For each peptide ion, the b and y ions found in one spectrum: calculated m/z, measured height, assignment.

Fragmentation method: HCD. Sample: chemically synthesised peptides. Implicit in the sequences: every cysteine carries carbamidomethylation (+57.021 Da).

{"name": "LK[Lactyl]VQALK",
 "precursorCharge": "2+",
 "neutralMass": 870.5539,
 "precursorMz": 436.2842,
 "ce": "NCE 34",
 "peak_list": {"147.113": [77, "y1"],"260.197": [28, "y2"],"314.207": [56, "b2"],"331.234": [46, "y3"],"379.742": [6, "y6^2+"],"413.276": [18, "b3"],"459.293": [26, "y4"],"558.361": [100, "y5"],"612.372": [13, "b5"],"758.477": [77, "y6"]}}

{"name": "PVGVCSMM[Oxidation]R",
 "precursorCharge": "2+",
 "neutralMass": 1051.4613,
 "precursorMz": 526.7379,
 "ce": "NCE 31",
 "peak_list": {"175.119": [68, "y1"],"197.128": [100, "b2"],"254.150": [87, "b3"],"322.154": [10, "y2"],"353.218": [13, "b4"],"428.677": [9, "y7^2+"],"540.227": [17, "y4"],"600.281": [2, "b6"],"731.321": [2, "b7"],"856.347": [15, "y7"]}}

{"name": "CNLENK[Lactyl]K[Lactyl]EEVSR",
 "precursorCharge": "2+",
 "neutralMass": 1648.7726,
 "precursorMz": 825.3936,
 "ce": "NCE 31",
 "peak_list": {"175.119": [39, "y1"],"262.151": [66, "y2"],"361.219": [37, "y3"],"490.262": [59, "y4"],"510.272": [10, "y7^2+"],"567.293": [11, "y8^2+"],"619.305": [60, "y5"],"688.357": [5, "y10^2+"],"819.421": [69, "y6"],"1019.537": [39, "y7"],"1133.580": [100, "y8"],"1262.622": [59, "y9"],"1375.706": [18, "y10"],"1489.749": [2, "y11"]}}

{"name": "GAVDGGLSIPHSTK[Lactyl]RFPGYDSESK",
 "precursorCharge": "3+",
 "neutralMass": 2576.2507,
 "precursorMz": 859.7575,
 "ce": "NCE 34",
 "peak_list": {"129.066": [12, "b2"],"147.113": [20, "y1"],"228.134": [15, "b3"],"234.145": [21, "y2"],"343.161": [14, "b4"],"450.219": [24, "y4"],"457.204": [5, "b6"],"787.378": [10, "y13^2+"],"855.908": [16, "y14^2+"],"882.384": [17, "y8"],"904.434": [100, "y15^2+"],"960.976": [9, "y16^2+"],"1004.492": [22, "y17^2+"],"1089.545": [10, "y19^2+"],"1118.056": [15, "y20^2+"],"1175.569": [21, "y21^2+"],"1185.553": [5, "y10"],"1573.749": [12, "y13"],"1807.861": [18, "y15"]}}